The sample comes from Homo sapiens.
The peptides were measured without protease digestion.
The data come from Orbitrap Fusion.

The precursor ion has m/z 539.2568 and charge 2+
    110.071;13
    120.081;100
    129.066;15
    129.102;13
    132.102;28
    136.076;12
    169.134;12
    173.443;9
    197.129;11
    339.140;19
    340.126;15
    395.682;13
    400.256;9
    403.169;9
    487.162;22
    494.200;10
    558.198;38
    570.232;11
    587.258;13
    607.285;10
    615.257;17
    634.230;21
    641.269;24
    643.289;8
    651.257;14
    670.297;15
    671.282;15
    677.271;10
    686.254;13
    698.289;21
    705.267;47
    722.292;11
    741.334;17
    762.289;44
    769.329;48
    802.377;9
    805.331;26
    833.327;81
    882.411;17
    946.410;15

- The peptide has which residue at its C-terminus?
  L/I, that is, leucine or isoleucine.

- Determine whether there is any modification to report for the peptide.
  Yes, the peptide bears oxidation on M7.

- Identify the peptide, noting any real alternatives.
  GAFSDHM[Oxidation]ALL (0.99)

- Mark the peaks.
  132.10 y1 +L
802.38 y7
129.07 b2 +GA
615.26 b6
762.29 b7 +M[Oxidation]
833.33 b8 +A
946.41 b9 +L
698.29 b7-CH4SO
769.33 b8-CH4SO
882.41 b9-CH4SO
587.26 a6
805.33 a8
340.13 int(SDH)
487.16 int(SDHM[Oxidation])
110.07 H immonium
120.08 F immonium

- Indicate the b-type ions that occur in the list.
  b2, b6, b7, b8 and b9.

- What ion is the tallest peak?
  m/z 120.081: F immonium, the immonium ion of phenylalanine.

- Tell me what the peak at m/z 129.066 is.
  The identity of the m/z 129.066 peak is b2: the first 2 residues (GA), charge 1+.